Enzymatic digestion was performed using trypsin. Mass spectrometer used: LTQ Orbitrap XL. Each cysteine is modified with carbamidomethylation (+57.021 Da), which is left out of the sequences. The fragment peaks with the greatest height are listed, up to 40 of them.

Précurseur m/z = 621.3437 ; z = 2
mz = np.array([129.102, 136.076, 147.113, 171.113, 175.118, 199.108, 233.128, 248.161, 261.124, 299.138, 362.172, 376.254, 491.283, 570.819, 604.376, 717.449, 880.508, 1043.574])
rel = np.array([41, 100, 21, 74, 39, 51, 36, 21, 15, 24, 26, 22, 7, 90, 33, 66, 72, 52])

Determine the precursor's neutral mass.
1240.673 Da, which is the difference m/z − 1.00728 multiplied by 2.

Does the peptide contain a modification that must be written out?
No modifications to list.

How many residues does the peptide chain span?
10 amino acid residues.

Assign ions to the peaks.
129.102 y1-H2O; 136.076 immonium Y; 147.113 y1; 171.113 a2; 199.108 b2; 233.128 int(PY-CO); 248.161 y2; 261.124 int(PY); 362.172 b3; 376.254 y3; 491.283 y4; 570.819 y9^2; 717.449 y6; 880.508 y7; 1043.574 y8

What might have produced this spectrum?
TPYYLIDKTK 99%